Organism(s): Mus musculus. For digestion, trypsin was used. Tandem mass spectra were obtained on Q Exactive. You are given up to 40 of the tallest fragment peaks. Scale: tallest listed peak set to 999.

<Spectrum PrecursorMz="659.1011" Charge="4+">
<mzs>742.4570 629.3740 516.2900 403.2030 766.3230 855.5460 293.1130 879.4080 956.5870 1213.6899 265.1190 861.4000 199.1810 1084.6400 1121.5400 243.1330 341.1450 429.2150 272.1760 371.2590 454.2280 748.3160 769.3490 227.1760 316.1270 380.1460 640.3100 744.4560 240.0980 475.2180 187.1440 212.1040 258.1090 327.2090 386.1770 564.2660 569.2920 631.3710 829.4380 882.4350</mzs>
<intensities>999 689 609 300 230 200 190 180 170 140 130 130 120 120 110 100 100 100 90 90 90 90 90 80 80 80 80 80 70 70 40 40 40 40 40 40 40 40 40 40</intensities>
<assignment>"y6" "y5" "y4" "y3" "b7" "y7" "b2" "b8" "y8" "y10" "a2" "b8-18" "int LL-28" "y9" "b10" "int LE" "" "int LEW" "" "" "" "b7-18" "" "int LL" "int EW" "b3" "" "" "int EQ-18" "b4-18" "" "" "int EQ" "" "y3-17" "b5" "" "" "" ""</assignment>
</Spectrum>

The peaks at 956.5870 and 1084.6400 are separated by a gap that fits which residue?
The difference is 128.0530, which corresponds to glutamine (Q), residue mass 128.0586.

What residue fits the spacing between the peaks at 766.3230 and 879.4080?
That is a gap of 113.0850, so it matches leucine or isoleucine (L/I) (residue mass 113.0841).

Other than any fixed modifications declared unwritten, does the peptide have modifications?
None.

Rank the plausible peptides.
YESLASDLLEWIEQTIIILNNR (prob. 99%)